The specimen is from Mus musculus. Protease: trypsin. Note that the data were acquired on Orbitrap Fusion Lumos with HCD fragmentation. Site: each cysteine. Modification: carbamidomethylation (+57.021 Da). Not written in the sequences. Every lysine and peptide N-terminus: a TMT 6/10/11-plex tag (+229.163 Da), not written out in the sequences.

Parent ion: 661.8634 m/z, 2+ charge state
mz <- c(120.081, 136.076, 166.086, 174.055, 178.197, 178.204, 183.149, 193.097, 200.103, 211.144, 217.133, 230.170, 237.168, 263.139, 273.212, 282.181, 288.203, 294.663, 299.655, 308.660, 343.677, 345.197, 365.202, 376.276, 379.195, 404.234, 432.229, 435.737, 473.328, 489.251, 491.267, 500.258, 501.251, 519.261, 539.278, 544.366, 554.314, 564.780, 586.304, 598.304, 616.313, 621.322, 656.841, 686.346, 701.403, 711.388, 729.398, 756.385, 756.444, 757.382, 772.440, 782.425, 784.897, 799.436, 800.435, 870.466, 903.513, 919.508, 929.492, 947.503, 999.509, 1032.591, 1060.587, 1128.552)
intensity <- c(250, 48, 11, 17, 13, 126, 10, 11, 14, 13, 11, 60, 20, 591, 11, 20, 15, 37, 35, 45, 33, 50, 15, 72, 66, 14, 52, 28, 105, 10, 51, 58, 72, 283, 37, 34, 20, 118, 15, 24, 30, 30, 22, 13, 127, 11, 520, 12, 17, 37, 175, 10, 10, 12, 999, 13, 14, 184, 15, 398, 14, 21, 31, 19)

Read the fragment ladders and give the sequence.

Precursor m/z 661.8634, charge 2+, neutral mass 1321.712 Da.

b ladder, read from the N-terminal end, beginning with a proton (1.007):
b1 345.197: +344.190 = D with the terminal +229.16
b2 432.229: +87.032 = S
b3 519.261: +87.032 = S
b4 616.313: +97.052 = P
b5 729.398: +113.085 = L/I
b6 800.435: +71.037 = A
b7 947.503: +147.068 = F
b8 1060.587: +113.084 = L/I
From the final b ion to the whole peptide (MH+ minus water): 244.12 = a gap (could be F + P, or L/I + M, in either order)

Reading, N- to C-terminus: DSSPLAFL(244.12 Da) (unresolved stretches are given as masses). L stands for leucine or isoleucine, which have the same mass.

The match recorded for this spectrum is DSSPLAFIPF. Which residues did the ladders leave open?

244.12 Da is PF, whose residues add up to 244.121.
Total: 1321.712 Da calculated, 1321.712 Da from the precursor.

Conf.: confident
Interpreted peaks: Imm-F 120.081 | y1 166.086 | internal PL-CO 183.149 | internal PL 211.144 | tag ion 230.170 | y2 263.139 | internal PLA 282.181 | b1 345.197 | a2 404.234 | b2 432.229 | a3 491.267 | b3-H2O 501.251 | b3 519.261 | b4-H2O 598.304 | b4 616.313 | a5 701.403 | b5-H2O 711.388 | b5 729.398 | a6 772.440 | b6-H2O 782.425 | b6 800.435 | a7 919.508 | b7-H2O 929.492 | b7 947.503 | a8 1032.591 | b8 1060.587